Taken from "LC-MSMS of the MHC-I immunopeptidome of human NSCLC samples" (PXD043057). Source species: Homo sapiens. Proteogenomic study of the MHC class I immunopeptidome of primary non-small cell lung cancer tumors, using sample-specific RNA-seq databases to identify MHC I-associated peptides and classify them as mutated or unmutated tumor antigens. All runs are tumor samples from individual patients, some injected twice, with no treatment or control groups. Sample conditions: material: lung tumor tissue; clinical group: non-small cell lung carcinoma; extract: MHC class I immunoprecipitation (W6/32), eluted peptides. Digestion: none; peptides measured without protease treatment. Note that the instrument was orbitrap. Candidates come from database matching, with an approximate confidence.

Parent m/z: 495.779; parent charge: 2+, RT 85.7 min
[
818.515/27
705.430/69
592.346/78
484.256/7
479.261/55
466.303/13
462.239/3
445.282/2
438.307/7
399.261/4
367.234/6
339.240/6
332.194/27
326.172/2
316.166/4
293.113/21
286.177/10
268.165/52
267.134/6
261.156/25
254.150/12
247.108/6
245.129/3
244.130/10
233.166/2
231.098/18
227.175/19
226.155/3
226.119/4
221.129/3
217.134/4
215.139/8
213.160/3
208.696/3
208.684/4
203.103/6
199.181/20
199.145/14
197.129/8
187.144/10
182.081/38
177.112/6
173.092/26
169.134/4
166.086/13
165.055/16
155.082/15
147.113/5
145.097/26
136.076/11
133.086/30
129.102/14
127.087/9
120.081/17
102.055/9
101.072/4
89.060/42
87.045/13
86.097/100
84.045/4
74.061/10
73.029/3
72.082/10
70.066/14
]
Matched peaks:
m/z 70.066: imm. P
m/z 72.082: imm. V
m/z 74.061: imm. T
m/z 84.045: imm. E-H2O
m/z 86.097: imm. L/I
m/z 102.055: imm. E
m/z 127.087: a2+
m/z 136.076: imm. Y
m/z 155.082: b2+
m/z 182.081: y1+
m/z 226.155: a3+
m/z 254.150: b3+
m/z 293.113: y2-H2O+
m/z 339.240: a4+
m/z 367.234: b4+
m/z 438.307: a5+
m/z 466.303: b5+
Top candidate: GPVLVITEY
Chance of being right: 98%
Mods: none
Intensity explained: 28%
Bonds covered: 5 of 8
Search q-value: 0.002
Protein: Macrophage colony-stimulating factor 1 receptor (CSF1R, P07333)
Organism: Homo sapiens
Likely also present: ATLLIFANK [z=2] - y1+ 147.113, b2+ 173.092, y2+ 261.156, b3+ 286.177, y3+ 332.194, b4+ 399.261, y4+ 479.261, y5+ 592.346, y6+ 705.430, y7+ 818.515